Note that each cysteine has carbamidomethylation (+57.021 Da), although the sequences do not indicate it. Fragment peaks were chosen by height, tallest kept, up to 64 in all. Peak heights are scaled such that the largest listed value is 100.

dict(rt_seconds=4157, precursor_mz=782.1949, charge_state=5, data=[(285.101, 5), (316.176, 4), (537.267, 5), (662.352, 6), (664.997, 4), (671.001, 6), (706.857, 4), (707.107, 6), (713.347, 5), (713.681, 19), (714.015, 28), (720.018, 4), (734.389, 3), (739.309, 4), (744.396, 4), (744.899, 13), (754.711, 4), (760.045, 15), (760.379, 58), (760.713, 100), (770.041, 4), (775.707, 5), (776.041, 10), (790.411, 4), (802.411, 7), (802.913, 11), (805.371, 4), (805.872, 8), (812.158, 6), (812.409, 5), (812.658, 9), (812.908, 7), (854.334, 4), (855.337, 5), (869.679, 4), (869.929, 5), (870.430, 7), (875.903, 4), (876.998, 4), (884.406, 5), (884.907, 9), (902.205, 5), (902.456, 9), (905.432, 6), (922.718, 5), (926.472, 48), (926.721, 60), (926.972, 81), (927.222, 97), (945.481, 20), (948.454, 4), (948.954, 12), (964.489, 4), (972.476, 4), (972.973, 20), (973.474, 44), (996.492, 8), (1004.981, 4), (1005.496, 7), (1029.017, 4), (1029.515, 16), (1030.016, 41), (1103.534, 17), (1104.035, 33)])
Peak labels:
  662.352 y5
  790.411 y7
  905.432 y8
  537.267 y10^2
  945.481 b24^3
Match: RILQENPNLKVDEGVDQLEERTEQPADGAETKVW - 0.60; else anything else - 0.40
Observed mass: 3905.938 Da

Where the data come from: The sample comes from Chlamydomonas reinhardtii. Sample conditions: run type: fraction series; strain: UTEX 90; material: whole-cell native extract; treatment: DSSO crosslinking (0.5 mM, 1 hour); extract: size exclusion chromatography fraction of native extract; fraction: SEC fraction 13. Peptides were produced with chymotrypsin as the protease. Mass spectrometer: Orbitrap Fusion Lumos. Fragmentation method: CID.